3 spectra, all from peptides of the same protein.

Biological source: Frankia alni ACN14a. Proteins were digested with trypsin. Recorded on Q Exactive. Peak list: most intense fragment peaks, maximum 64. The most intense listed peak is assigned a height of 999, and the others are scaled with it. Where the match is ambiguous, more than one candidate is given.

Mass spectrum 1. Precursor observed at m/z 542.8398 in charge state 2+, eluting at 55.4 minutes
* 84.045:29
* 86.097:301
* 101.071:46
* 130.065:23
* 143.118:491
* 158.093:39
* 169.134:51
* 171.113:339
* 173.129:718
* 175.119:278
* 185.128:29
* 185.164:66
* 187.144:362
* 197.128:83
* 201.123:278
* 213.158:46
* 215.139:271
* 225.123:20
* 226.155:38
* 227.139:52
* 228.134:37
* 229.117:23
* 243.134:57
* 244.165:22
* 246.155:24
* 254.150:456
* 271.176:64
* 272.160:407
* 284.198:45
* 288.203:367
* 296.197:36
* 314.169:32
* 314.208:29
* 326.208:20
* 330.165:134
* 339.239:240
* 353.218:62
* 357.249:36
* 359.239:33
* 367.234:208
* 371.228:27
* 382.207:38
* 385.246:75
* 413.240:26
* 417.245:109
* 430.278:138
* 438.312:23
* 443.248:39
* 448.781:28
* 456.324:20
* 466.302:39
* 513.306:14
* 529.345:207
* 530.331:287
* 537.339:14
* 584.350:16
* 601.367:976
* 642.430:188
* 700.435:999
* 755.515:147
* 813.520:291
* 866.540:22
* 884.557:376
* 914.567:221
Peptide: GLTLVALELR, 0.99
Annotation: 84.05 -> imm. E-H2O; 86.10 -> imm. L/I; 143.12 -> a2; 158.09 -> y1-NH3; 171.11 -> b2; 175.12 -> y1; 185.13 -> int AL; 185.16 -> int LV-CO; 187.14 -> int LT-CO; 197.13 -> int LT-H2O; 213.16 -> int LV; 215.14 -> int LT; 225.12 -> int LE-H2O; 243.13 -> int LE; 244.17 -> a3; 254.15 -> b3-H2O; 271.18 -> y2-NH3; 272.16 -> b3; 284.20 -> int LVA; 288.20 -> y2; 296.20 -> int TLV-H2O; 314.17 -> int ALE; 314.21 -> int TLV; 357.25 -> a4; 367.23 -> b4-H2O; 385.25 -> b4; 413.24 -> int VALE; 417.25 -> y3; 448.78 -> y8-H2O++; 466.30 -> b5-H2O; 513.31 -> y4-NH3; 530.33 -> y4; 537.34 -> b6-H2O; 601.37 -> y5; 700.44 -> y6; 813.52 -> y7; 914.57 -> y8

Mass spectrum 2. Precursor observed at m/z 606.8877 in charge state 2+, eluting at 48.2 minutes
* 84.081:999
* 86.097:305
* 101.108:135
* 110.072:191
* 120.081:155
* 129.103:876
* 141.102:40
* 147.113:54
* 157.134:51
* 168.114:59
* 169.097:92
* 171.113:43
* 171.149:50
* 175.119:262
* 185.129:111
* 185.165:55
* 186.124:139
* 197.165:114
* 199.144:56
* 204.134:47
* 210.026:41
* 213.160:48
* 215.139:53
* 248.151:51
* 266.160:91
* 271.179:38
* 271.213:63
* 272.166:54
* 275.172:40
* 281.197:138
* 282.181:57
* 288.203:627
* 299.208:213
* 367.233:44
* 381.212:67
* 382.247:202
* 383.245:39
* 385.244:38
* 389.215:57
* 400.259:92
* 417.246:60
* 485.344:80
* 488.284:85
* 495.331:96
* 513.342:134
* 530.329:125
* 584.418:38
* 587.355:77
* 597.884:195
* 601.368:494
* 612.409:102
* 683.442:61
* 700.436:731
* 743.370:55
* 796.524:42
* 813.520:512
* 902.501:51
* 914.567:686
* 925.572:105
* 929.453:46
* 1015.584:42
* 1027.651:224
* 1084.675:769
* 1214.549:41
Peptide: KGLTLVALELR, 0.99
Annotation: 84.08 -> imm. K-NH3; 86.10 -> imm. L/I; 101.11 -> a1; 157.13 -> int AL-CO; 168.11 -> b2-H2O; 169.10 -> b2-NH3; 171.11 -> int GL; 175.12 -> y1; 185.13 -> int AL; 185.17 -> int LV-CO; 186.12 -> b2; 213.16 -> int LV; 215.14 -> int LT; 271.18 -> y2-NH3; 271.21 -> a3; 281.20 -> b3-H2O; 282.18 -> b3-NH3; 288.20 -> y2; 299.21 -> b3; 382.25 -> b4-H2O; 385.24 -> int GLTL; 400.26 -> b4; 417.25 -> y3; 485.34 -> a5; 495.33 -> b5-H2O; 513.34 -> b5; 530.33 -> y4; 597.88 -> precursor-H2O++; 601.37 -> y5; 612.41 -> b6; 683.44 -> b7; 700.44 -> y6; 796.52 -> b8; 813.52 -> y7; 914.57 -> y8; 925.57 -> b9; 1027.65 -> y9; 1084.68 -> y10

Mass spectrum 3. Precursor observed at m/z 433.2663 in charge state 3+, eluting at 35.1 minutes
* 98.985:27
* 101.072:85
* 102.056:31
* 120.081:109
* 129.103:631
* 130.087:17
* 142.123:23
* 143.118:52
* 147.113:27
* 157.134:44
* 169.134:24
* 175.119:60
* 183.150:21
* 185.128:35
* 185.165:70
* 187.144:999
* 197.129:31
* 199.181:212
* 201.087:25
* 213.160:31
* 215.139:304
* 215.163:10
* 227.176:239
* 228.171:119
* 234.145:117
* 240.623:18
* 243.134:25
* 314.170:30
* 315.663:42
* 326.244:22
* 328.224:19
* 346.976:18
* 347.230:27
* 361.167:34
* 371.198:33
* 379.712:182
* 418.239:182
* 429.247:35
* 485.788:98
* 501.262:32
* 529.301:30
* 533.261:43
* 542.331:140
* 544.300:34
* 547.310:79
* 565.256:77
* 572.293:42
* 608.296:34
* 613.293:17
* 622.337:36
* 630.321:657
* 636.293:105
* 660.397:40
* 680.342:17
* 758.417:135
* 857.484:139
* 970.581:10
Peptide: TLILVKPDGVSR, 0.99
Annotation: 175.12 -> y1; 185.17 -> int LV-CO; 187.14 -> a2; 197.13 -> b2-H2O; 199.18 -> int LI-CO; 213.16 -> int LV; 215.14 -> b2; 227.18 -> int LI; 228.17 -> int VK; 315.66 -> y6++; 326.24 -> int ILV; 328.22 -> b3; 371.20 -> y7-NH3++; 379.71 -> y7++; 418.24 -> y4; 429.25 -> y8++; 485.79 -> y9++; 542.33 -> y10++; 613.29 -> y6-NH3; 630.32 -> y6; 758.42 -> y7; 857.48 -> y8

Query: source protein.
Nucleoside diphosphate kinase (ndk, Q0RPG8).

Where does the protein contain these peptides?
TLILVKPDGVSR (6-17), KGLTLVALELR (30-40), GLTLVALELR (31-40).

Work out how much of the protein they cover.
Coverage = 23/137 residues = 17%.